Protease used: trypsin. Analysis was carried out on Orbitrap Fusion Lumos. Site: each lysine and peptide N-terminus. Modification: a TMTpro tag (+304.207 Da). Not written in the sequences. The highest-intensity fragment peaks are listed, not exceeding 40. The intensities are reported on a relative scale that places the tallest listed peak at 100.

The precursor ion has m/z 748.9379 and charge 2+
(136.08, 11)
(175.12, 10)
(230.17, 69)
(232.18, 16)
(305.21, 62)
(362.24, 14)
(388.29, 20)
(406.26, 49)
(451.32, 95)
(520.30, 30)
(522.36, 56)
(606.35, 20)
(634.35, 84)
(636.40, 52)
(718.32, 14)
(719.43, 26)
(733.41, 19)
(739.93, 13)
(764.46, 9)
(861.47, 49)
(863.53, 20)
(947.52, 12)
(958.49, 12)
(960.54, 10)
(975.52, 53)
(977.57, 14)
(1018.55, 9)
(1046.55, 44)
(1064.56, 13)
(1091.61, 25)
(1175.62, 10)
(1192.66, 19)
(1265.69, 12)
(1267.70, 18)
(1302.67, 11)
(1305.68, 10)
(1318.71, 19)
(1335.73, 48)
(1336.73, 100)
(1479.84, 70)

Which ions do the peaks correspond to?
451.32 [y1 +K], 522.36 [y2 +A], 636.40 [y3 +N], 863.53 [y5 +LN], 977.57 [y6 +N], 1091.61 [y7 +N], 406.26 [b1 +T], 520.30 [b2 +N], 634.35 [b3 +N], 861.47 [b5 +LN], 975.52 [b6 +N], 1046.55 [b7 +A], 733.41 [y4-NH3], 960.54 [y6-NH3], 958.49 [b6-NH3], 606.35 [a3], 947.52 [a6], 1018.55 [a7], 739.93 [parent-H2O++], 305.21 [tag ion]

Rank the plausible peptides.
TNNLNNAK 0.99

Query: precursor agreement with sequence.
That is an error of +0.6 ppm, since the calculated m/z is 748.9375.

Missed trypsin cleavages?
Missed sites: 0.

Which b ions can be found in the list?
b1, b2, b3, b5, b6 and b7.

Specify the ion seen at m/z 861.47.
Ion b5 is the peak at m/z 861.47: the first 5 residues (TNNLN), charge 1+.